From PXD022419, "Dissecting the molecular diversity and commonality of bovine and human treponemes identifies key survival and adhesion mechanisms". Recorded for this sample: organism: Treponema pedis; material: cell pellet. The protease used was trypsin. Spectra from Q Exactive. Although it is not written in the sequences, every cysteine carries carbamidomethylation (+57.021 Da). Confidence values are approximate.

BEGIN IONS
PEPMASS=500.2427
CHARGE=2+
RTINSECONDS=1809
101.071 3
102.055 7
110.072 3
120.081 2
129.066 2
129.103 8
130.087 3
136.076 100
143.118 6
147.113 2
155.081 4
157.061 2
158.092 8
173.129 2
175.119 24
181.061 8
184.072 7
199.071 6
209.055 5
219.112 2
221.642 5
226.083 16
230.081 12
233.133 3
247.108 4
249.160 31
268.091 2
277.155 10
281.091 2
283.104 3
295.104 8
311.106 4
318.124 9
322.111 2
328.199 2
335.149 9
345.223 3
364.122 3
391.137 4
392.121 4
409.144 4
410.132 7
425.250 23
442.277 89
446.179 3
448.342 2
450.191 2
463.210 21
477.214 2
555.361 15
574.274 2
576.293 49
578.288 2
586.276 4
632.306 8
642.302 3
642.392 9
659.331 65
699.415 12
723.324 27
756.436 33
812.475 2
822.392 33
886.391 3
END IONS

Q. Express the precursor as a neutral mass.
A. Applying (m/z − 1.00728) × 2 yields 998.471 Da.

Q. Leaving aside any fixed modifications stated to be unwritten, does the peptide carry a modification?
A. Yes; oxidation on M3.

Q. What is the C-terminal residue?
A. Residue: arginine (R).

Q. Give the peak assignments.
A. {"175.12": "y1", "335.15": "y2", "463.21": "y3", "576.29": "y4", "723.32": "y5", "886.39": "y6", "277.16": "b2", "158.09": "y1-NH3", "318.12": "y2-NH3", "446.18": "y3-NH3", "659.33": "y5-CH4SO", "822.39": "y6-CH4SO", "249.16": "a2", "101.07": "Q immonium", "136.08": "Y immonium"}

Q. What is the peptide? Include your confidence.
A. LYM(+15.99)LQCR, 99%
Probably co-isolated: ENGGSIPGIR, 2+, precursor 500.27. Ions: y3 345.22, y4 442.28, y5 555.36, y6 642.39, y7 699.42, y8 756.44